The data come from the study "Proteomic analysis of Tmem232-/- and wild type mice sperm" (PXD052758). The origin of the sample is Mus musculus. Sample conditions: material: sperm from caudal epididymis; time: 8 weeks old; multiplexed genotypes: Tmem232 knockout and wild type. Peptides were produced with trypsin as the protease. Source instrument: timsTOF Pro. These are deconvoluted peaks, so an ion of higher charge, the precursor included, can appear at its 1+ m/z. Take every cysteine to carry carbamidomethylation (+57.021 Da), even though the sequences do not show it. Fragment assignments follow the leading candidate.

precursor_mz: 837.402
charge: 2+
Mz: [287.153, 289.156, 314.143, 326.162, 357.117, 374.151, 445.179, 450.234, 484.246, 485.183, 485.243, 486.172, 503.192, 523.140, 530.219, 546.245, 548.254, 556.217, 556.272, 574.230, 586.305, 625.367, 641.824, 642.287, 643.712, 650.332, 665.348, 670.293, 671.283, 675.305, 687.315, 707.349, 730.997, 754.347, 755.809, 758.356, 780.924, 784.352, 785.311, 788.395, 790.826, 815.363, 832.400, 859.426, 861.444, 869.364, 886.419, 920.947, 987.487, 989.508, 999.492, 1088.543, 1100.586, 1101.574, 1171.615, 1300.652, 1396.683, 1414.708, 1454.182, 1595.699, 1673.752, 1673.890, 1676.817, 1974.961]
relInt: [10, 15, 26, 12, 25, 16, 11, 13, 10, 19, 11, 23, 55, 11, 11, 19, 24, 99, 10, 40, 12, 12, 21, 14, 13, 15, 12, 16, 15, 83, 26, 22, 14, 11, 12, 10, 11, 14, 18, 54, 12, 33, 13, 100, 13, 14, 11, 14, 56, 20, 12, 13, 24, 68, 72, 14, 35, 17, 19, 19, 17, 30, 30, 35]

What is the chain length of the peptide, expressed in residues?
Peptide length = 14 residues.

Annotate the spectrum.
289.16 y_2 +NR, 675.31 y_5 +QEE, 788.40 y_6 +L, 859.43 y_7 +A, 987.49 y_8 +Q, 1100.59 y_9 +L, 1171.62 y_10 +A, 586.31 y_10++, 650.33 y_11++ +Q, 707.35 y_12++ +N, 503.19 b_4, 574.23 b_5 +A, 687.32 b_6 +L, 815.36 b_7 +Q, 886.42 b_8 +A, 999.49 b_9 +L, 530.22 y_4-NH3, 485.24 y_8-H2O++, 641.82 y_11-NH3++, 1396.68 y_12-NH3, 357.12 b_3-H2O, 485.18 b_4-H2O, 486.17 b_4-NH3, 556.22 b_5-H2O, 670.29 b_6-NH3, 314.14 internal NQA, 374.15 internal MNQ

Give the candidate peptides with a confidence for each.
EMNQALQALQEENR
Posterior probability: 0.99
Alternative assignments: none

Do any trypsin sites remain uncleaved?
None were missed.

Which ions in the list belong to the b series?
b4, b5, b6, b7, b8 and b9.

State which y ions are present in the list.
y2, y5, y6, y7, y8, y9, y10, y11 and y12.

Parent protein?
Protein chibby homolog 2 (Cby2, Q32MG2), residues 358 to 371.